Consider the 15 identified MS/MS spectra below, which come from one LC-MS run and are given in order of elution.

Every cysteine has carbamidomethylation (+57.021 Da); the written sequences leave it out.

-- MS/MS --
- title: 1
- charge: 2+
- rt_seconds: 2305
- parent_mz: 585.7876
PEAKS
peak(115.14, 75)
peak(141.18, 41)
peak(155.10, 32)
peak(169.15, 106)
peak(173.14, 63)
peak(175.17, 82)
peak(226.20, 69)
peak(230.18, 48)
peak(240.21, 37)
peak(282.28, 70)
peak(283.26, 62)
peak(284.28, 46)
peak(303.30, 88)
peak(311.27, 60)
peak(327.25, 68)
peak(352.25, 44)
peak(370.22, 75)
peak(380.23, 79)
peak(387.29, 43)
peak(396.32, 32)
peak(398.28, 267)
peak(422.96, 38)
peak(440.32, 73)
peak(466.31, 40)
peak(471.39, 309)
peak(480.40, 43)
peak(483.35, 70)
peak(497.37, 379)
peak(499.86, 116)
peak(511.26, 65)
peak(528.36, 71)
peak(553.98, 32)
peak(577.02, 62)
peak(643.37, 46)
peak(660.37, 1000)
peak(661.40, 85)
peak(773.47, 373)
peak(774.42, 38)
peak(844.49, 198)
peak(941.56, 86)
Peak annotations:
y1: 175.17
y2: 303.30
y3: 440.32
y4: 497.37
y5: 660.37
y6: 773.47
y6++: 387.29
y7: 844.49
y7++: 422.96
y8: 941.56
y8++: 471.39
y9++: 499.86
y10++: 528.36
b2: 173.14
b3: 230.18
b4: 327.25
b5: 398.28
b6: 511.26
y5-NH3: 643.37
b2-H2O: 155.10
b5-H2O: 380.23
a5: 370.22
a6: 483.35
p-H2O++: 577.02
y5 isotope: 661.40
y6 isotope: 774.42
Top candidate: DGGPAIYGHQR
Est. probability: 99%
Chemical formula: C50H75N17O16 | Measured neutral mass: 1169.561 Da | Stretches of unproven order: none

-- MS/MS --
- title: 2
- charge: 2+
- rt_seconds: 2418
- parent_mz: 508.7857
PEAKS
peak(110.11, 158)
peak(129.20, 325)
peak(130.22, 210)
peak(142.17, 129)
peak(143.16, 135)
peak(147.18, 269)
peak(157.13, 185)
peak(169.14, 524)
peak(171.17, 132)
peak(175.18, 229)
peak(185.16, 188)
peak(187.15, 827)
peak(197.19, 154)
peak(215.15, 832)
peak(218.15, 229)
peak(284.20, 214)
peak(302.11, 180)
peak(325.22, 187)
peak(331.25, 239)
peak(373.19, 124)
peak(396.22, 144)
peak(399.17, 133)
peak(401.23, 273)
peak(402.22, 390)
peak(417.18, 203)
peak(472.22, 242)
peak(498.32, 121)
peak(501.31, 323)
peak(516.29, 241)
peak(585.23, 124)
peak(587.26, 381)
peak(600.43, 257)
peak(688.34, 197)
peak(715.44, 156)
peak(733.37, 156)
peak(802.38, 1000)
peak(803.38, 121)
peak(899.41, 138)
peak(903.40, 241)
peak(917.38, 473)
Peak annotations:
y1: 147.18
y2: 218.15
y3: 331.25
y4: 402.22
y5: 501.31
y6: 600.43
y7: 715.44
y8: 802.38
y9: 917.38
b2: 215.15
b3: 302.11
b4: 417.18
b5: 516.29
y1-H2O: 129.20
b2-H2O: 197.19
b3-H2O: 284.20
b4-H2O: 399.17
b5-H2O: 498.32
a2: 187.15
y8 isotope: 803.38
Top candidate: VDSDVVALAK
Est. probability: 99%
Chemical formula: C44H77N11O16 | Measured neutral mass: 1015.557 Da | Stretches of unproven order: none

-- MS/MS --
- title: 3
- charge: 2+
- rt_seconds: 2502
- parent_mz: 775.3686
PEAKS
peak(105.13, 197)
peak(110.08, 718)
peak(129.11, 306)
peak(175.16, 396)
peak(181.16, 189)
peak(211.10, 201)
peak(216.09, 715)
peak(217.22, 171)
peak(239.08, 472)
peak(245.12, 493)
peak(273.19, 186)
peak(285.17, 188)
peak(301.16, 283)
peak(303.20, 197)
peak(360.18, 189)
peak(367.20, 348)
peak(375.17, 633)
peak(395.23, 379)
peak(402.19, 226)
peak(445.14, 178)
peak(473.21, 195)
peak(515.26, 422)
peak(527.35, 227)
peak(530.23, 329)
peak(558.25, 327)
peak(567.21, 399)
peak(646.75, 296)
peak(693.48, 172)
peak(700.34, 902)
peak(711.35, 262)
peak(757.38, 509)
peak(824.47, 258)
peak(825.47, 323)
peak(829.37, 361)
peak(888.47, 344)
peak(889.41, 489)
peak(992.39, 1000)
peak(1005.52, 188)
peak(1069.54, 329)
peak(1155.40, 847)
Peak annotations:
y1: 175.16
y3: 375.17
y6: 700.34
y7: 829.37
y8: 992.39
y9: 1155.40
y10++: 646.75
b4: 395.23
b5: 558.25
y4-NH3: 473.21
a2: 129.11
a4: 367.20
a5: 530.23
immonium H: 110.08
Top candidate: GVTHYYEPLDAER
Est. probability: 99%
Chemical formula: C69H100N18O23 | Measured neutral mass: 1548.723 Da | Stretches of unproven order: G1-T3, P8-D10, A11-E12

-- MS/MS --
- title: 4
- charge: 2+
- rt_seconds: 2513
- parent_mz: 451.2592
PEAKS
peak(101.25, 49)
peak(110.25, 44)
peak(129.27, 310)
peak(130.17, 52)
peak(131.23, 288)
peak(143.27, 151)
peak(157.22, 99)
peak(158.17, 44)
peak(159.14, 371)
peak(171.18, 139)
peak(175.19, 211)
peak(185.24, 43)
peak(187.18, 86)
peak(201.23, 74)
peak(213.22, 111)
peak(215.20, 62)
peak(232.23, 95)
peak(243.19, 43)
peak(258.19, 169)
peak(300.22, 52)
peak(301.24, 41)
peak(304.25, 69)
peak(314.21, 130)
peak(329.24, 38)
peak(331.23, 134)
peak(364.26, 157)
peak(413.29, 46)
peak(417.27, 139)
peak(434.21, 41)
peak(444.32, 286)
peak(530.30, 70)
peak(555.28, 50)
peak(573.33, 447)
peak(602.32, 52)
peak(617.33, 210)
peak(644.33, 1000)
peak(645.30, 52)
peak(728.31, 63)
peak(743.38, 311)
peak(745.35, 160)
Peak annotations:
y1: 175.19
y2: 232.23
y3: 331.23
y4: 444.32
y5: 573.33
y6: 644.33
y7: 743.38
b2: 159.14
b3: 258.19
b4: 329.24
y1-H2O: 157.22
y2-NH3: 215.20
y3-NH3: 314.21
y5-H2O: 555.28
a2: 131.23
y6 isotope: 645.30
Top candidate: SAVAELVGR
Est. probability: 99%
Chemical formula: C38H68N12O13 | Organism: Salmonella phage | Measured neutral mass: 900.504 Da | Stretches of unproven order: S1-A2

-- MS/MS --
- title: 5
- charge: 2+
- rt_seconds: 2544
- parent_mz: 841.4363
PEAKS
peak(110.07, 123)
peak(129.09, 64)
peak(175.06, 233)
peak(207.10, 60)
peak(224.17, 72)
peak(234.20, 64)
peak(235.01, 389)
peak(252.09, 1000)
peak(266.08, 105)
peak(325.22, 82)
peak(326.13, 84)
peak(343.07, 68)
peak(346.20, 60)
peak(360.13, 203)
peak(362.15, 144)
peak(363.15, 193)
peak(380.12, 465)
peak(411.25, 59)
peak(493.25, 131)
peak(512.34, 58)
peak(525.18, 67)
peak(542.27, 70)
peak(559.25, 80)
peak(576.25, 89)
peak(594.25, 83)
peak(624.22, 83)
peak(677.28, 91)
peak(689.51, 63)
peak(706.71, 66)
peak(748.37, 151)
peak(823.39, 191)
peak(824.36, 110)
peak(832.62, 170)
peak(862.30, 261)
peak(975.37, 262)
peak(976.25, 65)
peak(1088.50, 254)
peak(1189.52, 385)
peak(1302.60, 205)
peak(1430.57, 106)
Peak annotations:
y1: 175.06
y3: 360.13
y6: 677.28
y7: 748.37
y8: 862.30
y9: 975.37
y10: 1088.50
y11: 1189.52
y12: 1302.60
y13: 1430.57
b2: 252.09
b3: 380.12
b4: 493.25
b5: 594.25
y3-NH3: 343.07
b2-H2O: 234.20
b2-NH3: 235.01
b3-H2O: 362.15
b3-NH3: 363.15
b5-H2O: 576.25
b6-H2O: 689.51
a2: 224.17
p-H2O++: 832.62
immonium H: 110.07
y9 isotope: 976.25
Top candidate: NHQLTLLNASTEGQR
Est. probability: 99%
Chemical formula: C69H116N24O25 | Organism: Salmonella phage | Measured neutral mass: 1680.858 Da | Stretches of unproven order: N1-H2, S10-E12, G13-Q14

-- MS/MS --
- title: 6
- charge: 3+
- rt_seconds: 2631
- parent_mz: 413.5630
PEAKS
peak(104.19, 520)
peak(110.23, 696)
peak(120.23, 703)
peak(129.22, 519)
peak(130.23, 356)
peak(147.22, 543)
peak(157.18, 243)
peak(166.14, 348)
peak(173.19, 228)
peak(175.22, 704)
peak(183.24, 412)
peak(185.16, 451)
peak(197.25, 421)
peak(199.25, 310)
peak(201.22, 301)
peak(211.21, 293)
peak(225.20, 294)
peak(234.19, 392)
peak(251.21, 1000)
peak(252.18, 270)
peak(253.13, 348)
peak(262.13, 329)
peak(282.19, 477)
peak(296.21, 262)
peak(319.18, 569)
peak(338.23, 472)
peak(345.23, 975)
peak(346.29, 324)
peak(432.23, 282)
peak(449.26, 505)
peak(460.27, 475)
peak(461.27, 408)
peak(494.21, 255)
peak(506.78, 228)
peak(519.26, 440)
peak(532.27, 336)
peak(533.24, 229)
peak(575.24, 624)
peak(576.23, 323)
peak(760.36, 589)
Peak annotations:
y1: 147.22
y2: 262.13
y3: 319.18
y4: 432.23
y5: 519.26
y8: 760.36
y9++: 449.26
y10++: 506.78
a2: 199.25
immonium H: 110.23
Top candidate: ILDHGAISLGDK
Est. probability: 99%
Chemical formula: C54H91N15O18 | Measured neutral mass: 1237.667 Da | Stretches of unproven order: G5-I7

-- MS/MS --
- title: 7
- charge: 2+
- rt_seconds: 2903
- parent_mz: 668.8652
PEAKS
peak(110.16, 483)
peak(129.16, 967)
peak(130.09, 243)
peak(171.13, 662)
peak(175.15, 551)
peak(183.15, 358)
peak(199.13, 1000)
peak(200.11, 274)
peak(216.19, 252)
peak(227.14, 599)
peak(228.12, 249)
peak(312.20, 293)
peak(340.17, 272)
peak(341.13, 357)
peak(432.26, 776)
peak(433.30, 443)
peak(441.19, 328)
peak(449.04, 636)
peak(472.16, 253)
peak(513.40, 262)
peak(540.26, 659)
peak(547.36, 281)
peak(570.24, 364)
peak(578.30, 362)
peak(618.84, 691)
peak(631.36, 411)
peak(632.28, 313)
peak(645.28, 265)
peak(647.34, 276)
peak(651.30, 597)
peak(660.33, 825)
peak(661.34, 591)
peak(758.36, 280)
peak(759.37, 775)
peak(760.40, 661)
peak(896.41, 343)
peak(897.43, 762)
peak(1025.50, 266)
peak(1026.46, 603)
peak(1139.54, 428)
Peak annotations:
y1: 175.15
y4: 432.26
y5: 547.36
y6: 660.33
y7: 759.37
y8: 896.41
y8++: 449.04
y9: 1025.50
y9++: 513.40
y11++: 618.84
b2: 199.13
b3: 312.20
b4: 441.19
b5: 578.30
a2: 171.13
immonium H: 110.16
Top candidate: TPIEHVLDTGVR
Est. probability: 99%
Chemical formula: C58H97N17O19 | Measured neutral mass: 1335.716 Da | Stretches of unproven order: T9-V11

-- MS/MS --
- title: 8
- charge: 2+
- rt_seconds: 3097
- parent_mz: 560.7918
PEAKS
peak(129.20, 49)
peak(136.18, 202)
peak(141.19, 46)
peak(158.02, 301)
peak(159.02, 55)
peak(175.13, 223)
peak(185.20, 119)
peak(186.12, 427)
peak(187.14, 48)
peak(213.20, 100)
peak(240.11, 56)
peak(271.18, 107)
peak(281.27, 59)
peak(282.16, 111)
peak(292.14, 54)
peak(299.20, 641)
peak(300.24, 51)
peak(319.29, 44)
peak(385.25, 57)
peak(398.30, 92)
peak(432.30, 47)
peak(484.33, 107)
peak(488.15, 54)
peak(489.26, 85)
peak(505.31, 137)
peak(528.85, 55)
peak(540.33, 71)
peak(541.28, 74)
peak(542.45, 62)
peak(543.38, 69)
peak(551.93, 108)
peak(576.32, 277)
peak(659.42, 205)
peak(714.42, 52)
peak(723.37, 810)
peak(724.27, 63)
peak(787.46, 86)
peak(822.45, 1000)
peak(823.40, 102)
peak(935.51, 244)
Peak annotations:
y1: 175.13
y4: 505.31
y5: 576.32
y6: 723.37
y7: 822.45
y8: 935.51
b2: 186.12
b3: 299.20
b4: 398.30
y4-NH3: 488.15
b3-H2O: 281.27
b3-NH3: 282.16
a2: 158.02
a3: 271.18
p-H2O++: 551.93
y6 isotope: 724.27
y7 isotope: 823.40
Top candidate: NAIVFATNDR
Est. probability: 99%
Chemical formula: C48H77N15O16 | Measured neutral mass: 1119.569 Da | Stretches of unproven order: N1-A2, T7-D9

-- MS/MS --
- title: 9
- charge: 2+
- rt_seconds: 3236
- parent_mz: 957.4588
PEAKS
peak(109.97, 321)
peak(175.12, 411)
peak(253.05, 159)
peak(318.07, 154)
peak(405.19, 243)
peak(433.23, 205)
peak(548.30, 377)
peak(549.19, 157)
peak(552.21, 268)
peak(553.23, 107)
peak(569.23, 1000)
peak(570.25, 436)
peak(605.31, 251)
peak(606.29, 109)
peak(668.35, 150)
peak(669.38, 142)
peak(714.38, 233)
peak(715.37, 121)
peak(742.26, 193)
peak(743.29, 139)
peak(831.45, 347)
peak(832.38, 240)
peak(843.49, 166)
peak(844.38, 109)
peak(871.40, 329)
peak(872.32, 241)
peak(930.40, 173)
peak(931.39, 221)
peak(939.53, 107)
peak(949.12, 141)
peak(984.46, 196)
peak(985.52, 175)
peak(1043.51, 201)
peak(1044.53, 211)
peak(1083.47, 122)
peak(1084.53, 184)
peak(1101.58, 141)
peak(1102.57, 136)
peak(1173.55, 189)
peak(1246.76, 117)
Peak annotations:
y1: 175.12
y4: 569.23
y5: 668.35
y6: 831.45
y7: 930.40
y8: 1043.51
b4: 433.23
b5: 548.30
b6: 605.31
b7: 742.26
b8: 871.40
b9: 984.46
b10: 1083.47
y4-NH3: 552.21
a4: 405.19
a7: 714.38
immonium H: 109.97
b5 isotope: 549.19
y4-NH3 isotope: 553.23
y4 isotope: 570.25
b6 isotope: 606.29
y6 isotope: 832.38
Top candidate: [Gln->pyro-Glu]-QLAHDGHEIVYVPCHR
Est. probability: 99%
Chemical formula: C84H124N26O24S | Measured neutral mass: 1912.903 Da | Stretches of unproven order: Q1-H4, P13-H15

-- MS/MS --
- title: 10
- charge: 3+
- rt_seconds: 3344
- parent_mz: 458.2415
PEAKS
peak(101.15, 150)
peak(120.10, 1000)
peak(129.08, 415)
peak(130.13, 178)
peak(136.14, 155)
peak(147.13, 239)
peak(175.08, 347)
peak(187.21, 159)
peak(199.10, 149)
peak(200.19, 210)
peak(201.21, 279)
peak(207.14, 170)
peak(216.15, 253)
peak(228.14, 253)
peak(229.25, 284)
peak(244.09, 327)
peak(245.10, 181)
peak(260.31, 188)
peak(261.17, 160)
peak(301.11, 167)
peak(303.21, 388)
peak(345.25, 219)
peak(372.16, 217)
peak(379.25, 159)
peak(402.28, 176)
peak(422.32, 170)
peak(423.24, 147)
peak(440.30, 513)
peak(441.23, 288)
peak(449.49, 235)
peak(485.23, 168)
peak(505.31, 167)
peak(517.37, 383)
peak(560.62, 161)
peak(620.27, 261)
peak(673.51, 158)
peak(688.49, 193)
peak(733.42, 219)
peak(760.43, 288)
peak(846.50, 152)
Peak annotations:
y1: 147.13
y2: 260.31
y4: 402.28
y5: 517.37
y7: 673.51
y8: 760.43
b2: 129.08
b3: 244.09
b4: 372.16
b5: 485.23
b8++: 379.25
a2: 101.15
a3: 216.15
Top candidate: AGDQIQSGVDAAIK
Est. probability: 99%
Chemical formula: C57H97N17O22 | Measured neutral mass: 1371.703 Da | Stretches of unproven order: A1-G2

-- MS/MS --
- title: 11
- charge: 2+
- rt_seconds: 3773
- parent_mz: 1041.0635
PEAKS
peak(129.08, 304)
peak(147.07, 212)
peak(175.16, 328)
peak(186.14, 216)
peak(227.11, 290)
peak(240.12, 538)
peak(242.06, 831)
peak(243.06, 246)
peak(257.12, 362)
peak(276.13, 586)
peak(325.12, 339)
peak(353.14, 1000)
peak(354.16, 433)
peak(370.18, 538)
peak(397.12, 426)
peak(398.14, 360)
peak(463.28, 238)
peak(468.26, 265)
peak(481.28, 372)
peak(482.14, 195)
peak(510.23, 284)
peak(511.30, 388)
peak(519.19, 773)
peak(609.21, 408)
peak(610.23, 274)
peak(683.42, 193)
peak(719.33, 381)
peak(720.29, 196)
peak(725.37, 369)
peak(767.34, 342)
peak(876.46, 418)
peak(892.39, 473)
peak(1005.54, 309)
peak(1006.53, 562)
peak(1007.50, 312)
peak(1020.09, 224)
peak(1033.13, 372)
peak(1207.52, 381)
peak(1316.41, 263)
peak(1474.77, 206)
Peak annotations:
y1: 147.07
y10: 1005.54
b2: 240.12
b3: 353.14
b4: 481.28
b5: 609.21
y1-H2O: 129.08
b4-H2O: 463.28
a3: 325.12
Top candidate: [Gln->pyro-Glu]-QQLQQPEIQPNAAHLALAK
Est. probability: 90%
Chemical formula: C92H149N27O28 | Measured neutral mass: 2080.112 Da | Stretches of unproven order: Q1-Q2, P6-Q9, P10-A18

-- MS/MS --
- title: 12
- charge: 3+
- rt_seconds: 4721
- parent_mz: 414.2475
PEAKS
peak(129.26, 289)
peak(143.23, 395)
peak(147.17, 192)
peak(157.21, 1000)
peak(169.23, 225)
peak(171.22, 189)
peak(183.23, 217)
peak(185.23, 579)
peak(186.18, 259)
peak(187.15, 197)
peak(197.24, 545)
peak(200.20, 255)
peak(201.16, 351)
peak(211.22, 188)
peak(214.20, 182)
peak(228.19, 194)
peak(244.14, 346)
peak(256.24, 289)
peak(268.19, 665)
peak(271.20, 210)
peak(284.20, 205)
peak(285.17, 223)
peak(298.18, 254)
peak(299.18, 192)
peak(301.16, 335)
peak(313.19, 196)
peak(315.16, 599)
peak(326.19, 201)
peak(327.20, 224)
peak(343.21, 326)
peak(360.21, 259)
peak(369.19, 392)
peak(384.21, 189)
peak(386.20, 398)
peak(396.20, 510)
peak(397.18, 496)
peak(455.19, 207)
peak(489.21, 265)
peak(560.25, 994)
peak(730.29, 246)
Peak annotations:
y1: 147.17
y3: 360.21
y4: 489.21
y5: 560.25
y7: 730.29
b3: 298.18
b4: 369.19
b6++: 256.24
b7++: 285.17
a2: 157.21
Top candidate: AILAAAGIAENVK
Est. probability: 99%
Chemical formula: C55H97N15O17 | Measured neutral mass: 1239.721 Da | Stretches of unproven order: A1-L3, N11-V12

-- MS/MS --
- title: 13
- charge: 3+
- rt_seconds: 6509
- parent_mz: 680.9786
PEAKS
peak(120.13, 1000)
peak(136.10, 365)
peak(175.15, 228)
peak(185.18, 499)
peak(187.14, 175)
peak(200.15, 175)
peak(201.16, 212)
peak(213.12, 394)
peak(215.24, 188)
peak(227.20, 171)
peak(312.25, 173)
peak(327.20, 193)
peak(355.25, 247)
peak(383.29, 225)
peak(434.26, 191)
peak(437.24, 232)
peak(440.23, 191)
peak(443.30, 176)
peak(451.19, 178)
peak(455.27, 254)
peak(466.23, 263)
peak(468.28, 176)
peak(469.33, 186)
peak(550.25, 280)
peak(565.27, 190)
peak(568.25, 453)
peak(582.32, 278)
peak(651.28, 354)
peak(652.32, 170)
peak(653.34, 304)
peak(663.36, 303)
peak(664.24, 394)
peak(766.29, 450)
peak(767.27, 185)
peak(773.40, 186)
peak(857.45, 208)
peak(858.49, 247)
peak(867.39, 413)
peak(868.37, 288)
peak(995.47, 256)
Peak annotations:
y1: 175.15
y8++: 451.19
b2: 201.16
y5-NH3: 550.25
a5: 468.28
y14++ or b15++: 773.40
immonium Y: 136.10
Top candidate: VTASHTTAM[Oxidation]HSYNGAYASR
Est. probability: 90%
Chemical formula: C85H129N27O30S | Measured neutral mass: 2039.914 Da | Stretches of unproven order: V1-T2, A3-S11, Y12-S18

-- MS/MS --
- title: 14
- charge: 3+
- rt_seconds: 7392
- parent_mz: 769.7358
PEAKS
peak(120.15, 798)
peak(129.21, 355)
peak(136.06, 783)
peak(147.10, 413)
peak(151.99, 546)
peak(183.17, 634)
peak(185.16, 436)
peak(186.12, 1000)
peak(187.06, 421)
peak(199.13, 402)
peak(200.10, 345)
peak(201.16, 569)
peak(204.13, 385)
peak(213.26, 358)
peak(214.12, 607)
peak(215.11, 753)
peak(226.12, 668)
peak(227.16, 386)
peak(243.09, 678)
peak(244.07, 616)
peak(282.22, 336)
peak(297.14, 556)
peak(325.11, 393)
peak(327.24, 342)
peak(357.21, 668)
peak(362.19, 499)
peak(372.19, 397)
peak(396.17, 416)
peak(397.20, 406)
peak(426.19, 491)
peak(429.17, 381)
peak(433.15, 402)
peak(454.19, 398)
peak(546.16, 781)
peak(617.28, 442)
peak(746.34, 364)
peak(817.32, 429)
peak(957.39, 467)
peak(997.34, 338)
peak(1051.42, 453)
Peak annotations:
y1: 147.10
y3: 362.19
y4: 433.15
y5: 546.16
y6: 617.28
y7: 746.34
y8: 817.32
y10: 1051.42
immonium F: 120.15
immonium Y: 136.06
Top candidate: ENVAYPLGEGLLSFAEALASQK
Est. probability: 90%
Chemical formula: C104H163N25O34 | Measured neutral mass: 2306.186 Da | Stretches of unproven order: E1-L12, S13-F14, S20-Q21

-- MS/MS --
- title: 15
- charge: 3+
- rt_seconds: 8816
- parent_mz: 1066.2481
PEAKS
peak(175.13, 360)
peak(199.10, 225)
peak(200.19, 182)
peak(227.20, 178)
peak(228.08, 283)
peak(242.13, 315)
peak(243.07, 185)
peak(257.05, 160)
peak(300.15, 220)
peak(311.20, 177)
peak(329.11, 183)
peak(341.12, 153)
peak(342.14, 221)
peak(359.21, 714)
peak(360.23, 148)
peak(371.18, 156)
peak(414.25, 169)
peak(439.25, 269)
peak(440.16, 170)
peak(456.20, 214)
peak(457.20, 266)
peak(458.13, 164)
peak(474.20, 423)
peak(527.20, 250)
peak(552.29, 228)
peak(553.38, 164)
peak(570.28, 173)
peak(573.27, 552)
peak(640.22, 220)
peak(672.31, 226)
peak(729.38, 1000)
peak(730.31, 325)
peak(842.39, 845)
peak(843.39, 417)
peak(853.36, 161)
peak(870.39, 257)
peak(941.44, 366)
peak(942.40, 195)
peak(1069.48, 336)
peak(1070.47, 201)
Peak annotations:
y1: 175.13
y3: 359.21
y4: 474.20
y5: 573.27
y6: 672.31
y7: 729.38
y8: 842.39
y9: 941.44
y10: 1069.48
b2: 242.13
b4: 457.20
b5: 570.28
b6++: 329.11
b8: 870.39
y3-H2O: 341.12
y3-NH3: 342.14
y4-H2O: 456.20
b4-H2O: 439.25
b5-H2O: 552.29
b6-NH3: 640.22
b8-NH3: 853.36
y3 isotope: 360.23
y7 isotope: 730.31
y8 isotope: 843.39
y9 isotope: 942.40
Top candidate: LQNTISNVLSETLNLLDMQQVLGVVDALR
Est. probability: 99%
Chemical formula: C138H238N38O46S | Measured neutral mass: 3195.722 Da | Stretches of unproven order: L1-Q2, N3-T4, N7-V8, L9-Q19, A27-L28

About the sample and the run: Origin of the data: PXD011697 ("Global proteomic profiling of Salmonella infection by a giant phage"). This sample is of Salmonella phage SPN3US origin. Proteins were digested with trypsin. Mass spectrometer used: Orbitrap Fusion Lumos. Fragment m/z values are accurate only to about 0.5.